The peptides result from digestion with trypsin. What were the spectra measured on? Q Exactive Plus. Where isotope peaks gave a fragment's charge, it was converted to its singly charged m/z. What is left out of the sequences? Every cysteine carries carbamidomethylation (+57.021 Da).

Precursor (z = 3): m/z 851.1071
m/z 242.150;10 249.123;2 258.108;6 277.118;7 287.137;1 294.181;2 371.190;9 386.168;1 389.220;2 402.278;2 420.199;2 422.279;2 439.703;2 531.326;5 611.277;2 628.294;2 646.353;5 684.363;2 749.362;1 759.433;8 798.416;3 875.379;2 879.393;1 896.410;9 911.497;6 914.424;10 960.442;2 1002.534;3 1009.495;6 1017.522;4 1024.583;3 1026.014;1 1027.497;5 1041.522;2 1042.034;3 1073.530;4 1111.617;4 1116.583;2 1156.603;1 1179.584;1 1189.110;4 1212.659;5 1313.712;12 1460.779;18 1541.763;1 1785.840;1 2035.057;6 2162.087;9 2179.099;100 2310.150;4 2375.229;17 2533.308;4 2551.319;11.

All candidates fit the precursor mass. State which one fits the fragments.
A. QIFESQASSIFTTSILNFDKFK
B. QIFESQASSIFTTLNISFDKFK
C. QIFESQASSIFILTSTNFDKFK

(A)
Ion matches (b and y): 13 for A, 11 for B and 10 for C.

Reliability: very strong, 99%
Fragment assignments: 294.18: y2+ | 422.28: y3+ | 798.42: y6+ | 911.50: y7+ | 1024.58: y8+ | 1111.62: y9+ | 1212.66: y10+ | 1313.71: y11+ | 1460.78: y12+ | 1017.52: y18++ | 2310.15: y20+ | 242.15: b2+ | 389.22: b3+ | 960.44: b9-H2O+ | 1073.53: b10-H2O+ | 2551.32: p+ | 287.14: internal-SQA